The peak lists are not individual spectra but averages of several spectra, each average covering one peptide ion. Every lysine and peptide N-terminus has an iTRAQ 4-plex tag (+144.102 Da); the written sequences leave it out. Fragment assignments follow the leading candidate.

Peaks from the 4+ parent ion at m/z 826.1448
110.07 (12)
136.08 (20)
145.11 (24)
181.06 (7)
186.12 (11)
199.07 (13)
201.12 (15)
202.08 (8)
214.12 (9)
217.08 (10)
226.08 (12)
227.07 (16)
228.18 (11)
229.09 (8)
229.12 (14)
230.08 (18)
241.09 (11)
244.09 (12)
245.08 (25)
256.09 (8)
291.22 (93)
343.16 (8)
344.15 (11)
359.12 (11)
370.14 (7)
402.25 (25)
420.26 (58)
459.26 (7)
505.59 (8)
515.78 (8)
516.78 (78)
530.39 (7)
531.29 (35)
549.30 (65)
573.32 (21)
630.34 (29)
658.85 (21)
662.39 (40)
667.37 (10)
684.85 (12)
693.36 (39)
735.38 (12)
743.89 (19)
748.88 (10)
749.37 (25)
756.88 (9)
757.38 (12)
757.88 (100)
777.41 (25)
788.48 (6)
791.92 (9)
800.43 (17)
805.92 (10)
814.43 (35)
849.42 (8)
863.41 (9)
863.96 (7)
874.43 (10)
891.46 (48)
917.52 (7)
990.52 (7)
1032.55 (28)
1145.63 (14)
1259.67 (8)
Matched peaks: y1 +K 291.22; y2 +E 420.26; y3 +E 549.30; y4 +I 662.39; y5 +D 777.41; y6 +N 891.46; y7 +V 990.52; b2 +IK 530.39; b4 +EE 788.48; b5 +E 917.52; b5++ 459.26; b6 +D 1032.55; b6++ 516.78; b7 +I 1145.63; b7++ 573.32; b8 +N 1259.67; b8++ 630.34; b9++ +G 658.85; b12++ +S[Phospho]EI 863.41; y2-H2O 402.25; y3-H2O 531.29; y6-NH3 874.43; b10-H3PO4++ 693.36; b11-H3PO4++ 757.88; b12-H3PO4++ 814.43; b13-H3PO4++ 863.96; internal NV-CO 186.12; internal DI-CO 201.12; internal ND-CO 202.08; internal NV 214.12; internal ED-CO 217.08; internal EN-H2O 226.08; internal ED-H2O 227.07; internal DI 229.12; internal ND 230.08; internal EN 244.09; internal ED 245.08; internal DIN 343.16; internal VED 344.15; internal DEN 359.12; tag ion 145.11
Shortlist: {"IKEEEDINGS[Phospho]EIVEDENVNDIEEK": "99%"}
PTMs: phosphorylation on S10; Elemental formula: C127[13C]9H222N32[15N]3O57P

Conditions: The sample was prepared from Plasmodium falciparum. Frag. method: HCD.